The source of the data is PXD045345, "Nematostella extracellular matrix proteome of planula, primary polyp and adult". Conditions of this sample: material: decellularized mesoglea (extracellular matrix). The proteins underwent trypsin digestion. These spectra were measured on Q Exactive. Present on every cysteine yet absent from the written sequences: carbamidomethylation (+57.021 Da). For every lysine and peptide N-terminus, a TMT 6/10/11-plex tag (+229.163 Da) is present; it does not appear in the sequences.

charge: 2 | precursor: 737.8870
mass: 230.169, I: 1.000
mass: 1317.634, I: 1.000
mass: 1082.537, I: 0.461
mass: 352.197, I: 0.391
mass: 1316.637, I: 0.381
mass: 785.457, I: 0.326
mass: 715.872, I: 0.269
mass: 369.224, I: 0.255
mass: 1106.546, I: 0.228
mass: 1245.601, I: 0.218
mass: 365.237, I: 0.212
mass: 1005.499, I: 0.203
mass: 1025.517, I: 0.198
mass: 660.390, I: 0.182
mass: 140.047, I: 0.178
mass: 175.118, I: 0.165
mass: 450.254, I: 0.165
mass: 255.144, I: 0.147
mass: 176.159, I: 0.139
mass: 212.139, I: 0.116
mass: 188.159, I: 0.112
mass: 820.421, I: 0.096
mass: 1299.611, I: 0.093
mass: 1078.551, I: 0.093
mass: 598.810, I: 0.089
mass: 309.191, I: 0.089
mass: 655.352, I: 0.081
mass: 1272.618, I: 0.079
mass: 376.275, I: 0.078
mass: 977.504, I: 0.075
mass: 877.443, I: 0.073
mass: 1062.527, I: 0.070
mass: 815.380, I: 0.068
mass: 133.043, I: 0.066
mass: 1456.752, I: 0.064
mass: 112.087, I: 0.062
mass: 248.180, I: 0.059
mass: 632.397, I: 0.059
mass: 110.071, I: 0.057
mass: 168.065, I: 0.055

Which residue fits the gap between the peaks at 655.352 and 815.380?
The two peaks differ by 160.028; this matches cysteine (C) with carbamidomethylation, residue mass 160.031.

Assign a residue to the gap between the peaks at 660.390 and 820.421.
The peaks are 160.031 apart, matching cysteine (C) with carbamidomethylation with residue mass 160.031.

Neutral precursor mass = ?
1473.759 Da, obtained as 2 × (m/z − 1.00728).

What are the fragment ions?
175.118 y1 +R, 369.224 y3 +PP, 655.352 y6 +GQT, 815.380 y7 +C, 1025.517 y9 +PL, 1082.537 y10 +G, 450.254 b2 +YG, 660.390 b4 +PL, 820.421 b5 +C, 877.443 b6 +G, 1005.499 b7 +Q, 1106.546 b8 +T, 255.144 y2-NH3, 352.197 y3-NH3, 365.237 a1, 632.397 a4, 977.504 a7, 1078.551 a8, 112.087 imm(R-NH3), 133.043 imm(C(cam)), 230.169 intact tag

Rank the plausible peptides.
{"YGPLCGQTPPR": 0.99}

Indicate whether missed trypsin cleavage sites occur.
Missed cleavages: none.

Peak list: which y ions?
y1, y3, y6, y7, y9 and y10.